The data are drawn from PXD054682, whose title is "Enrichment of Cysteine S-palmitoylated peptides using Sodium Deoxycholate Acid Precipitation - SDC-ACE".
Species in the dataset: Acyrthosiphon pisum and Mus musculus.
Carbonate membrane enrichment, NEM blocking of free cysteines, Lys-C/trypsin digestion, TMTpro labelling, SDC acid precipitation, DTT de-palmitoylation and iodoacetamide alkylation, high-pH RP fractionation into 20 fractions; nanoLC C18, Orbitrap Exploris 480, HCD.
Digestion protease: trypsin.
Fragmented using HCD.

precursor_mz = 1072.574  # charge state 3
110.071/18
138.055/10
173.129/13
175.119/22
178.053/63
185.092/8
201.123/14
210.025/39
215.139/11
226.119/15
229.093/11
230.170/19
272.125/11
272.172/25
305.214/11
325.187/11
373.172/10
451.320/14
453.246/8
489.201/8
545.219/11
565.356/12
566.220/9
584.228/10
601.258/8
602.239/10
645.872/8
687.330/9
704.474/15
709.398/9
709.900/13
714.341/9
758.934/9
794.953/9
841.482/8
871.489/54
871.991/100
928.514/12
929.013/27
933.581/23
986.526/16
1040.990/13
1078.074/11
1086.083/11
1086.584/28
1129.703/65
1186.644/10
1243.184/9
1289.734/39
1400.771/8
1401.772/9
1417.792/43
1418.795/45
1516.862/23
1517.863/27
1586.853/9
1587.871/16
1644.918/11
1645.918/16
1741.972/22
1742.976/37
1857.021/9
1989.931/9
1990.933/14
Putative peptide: TSTTNGGILTVSIDNPGAVQC[Carbamidomethyl]PVTQK[TMTpro]PR (fairly high, 90%)
Formula: C130[13C]7H232N38[15N]2O46S
Monoisotopic mass: 3214.6941 Da
Matched intensity: 66%
Organism: Mus musculus
Neutral mass: 3214.700 Da
Peak annotations:
y1	175.119
PGA internal	226.119
NGG internal	229.093
b3-H2O	272.125
y2	272.172
tag ion	305.214
PGAV internal	325.187
b4-H2O	373.172
PGAVQ internal	453.246
b6-NH3	545.219
y7++	565.356
b7-H2O	601.258
b7-NH3	602.239
y3	704.474
y9++	709.398
y9++ M+1	709.900
b8-H2O	714.341
y10++	758.934
y13++	871.489
y13++ M+1	871.991
y14++	928.514
y5	933.581
y17++	1086.083
y17++ M+1	1086.584
y7	1129.703
y8	1289.734
y9-NH3	1400.771
y9-NH3 M+1	1401.772
y9	1417.792
y9 M+1	1418.795
y10	1516.862
y10 M+1	1517.863
y12	1644.918
y12 M+1	1645.918
y13	1741.972
y13 M+1	1742.976